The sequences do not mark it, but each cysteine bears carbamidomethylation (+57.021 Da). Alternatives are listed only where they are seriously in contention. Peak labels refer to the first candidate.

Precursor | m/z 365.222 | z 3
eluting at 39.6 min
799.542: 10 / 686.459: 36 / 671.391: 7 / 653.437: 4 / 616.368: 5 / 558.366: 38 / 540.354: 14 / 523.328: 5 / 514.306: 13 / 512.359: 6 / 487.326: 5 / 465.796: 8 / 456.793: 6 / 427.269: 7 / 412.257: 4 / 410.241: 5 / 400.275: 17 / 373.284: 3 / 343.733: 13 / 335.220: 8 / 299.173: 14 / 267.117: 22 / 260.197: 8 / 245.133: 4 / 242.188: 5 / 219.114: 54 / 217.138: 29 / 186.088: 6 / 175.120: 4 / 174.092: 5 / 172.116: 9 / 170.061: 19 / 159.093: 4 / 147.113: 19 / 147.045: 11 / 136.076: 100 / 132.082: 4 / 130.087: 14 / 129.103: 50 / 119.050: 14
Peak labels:
ion	m/z
y1+	147.11
y2+	260.20
y3+	373.28
y4+	487.33
y5+	558.37
y6+	686.46
y6++	343.73
y7+	799.54
y7++	400.28
y8++	465.80
y1-H2O+	129.10
y1-NH3+	130.09
y2-H2O+	242.19
y6-NH3++	335.22
a2+	267.12
int AN	186.09
int ML-CO	217.14
int ML	245.13
int ANL	299.17
int ANLI	412.26
int LKAN	427.27
imm. Y	136.08
Peptide call: YMLKANLIK
Confidence: confident, 99%
Modified residues: none
Chemical formula: C51H88N12O12S
Theoretical neutral mass: 1092.6365 Da
Backbone bonds with an ion: 8 of 8
Protein: N-alpha-acetyltransferase 15, NatA auxiliary subunit (NAA15, Q9BXJ9)
Species: Homo sapiens
Order not fixed by the main ion series: none

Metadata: The material is from Homo sapiens. enzyme=trypsin. Which fragmentation method? HCD.